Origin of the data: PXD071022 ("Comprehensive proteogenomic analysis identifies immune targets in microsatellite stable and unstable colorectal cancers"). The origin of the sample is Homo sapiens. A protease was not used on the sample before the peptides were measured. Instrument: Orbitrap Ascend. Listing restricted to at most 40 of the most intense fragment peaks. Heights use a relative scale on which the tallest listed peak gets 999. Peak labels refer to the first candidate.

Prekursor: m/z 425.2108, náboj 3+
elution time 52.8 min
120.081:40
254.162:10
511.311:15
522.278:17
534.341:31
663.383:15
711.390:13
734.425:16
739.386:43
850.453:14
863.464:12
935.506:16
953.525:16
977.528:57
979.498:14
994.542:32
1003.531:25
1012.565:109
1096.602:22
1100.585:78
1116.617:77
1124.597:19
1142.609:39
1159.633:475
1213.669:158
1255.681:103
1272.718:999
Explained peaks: 850.45 [b7], 979.50 [b8], 120.08 [immonium F]
Candidate: RELLSHNEEF (0.60)
Measured neutral mass: 1272.611 Da
Probably mixed in: RPREAEVRFL, 3+, precursor 424.91. Ions: 254.16 [b2], 534.34 [y4], 663.38 [y5], 734.43 [y6], 739.39 [b6], 863.46 [y7], 1116.62 [y9]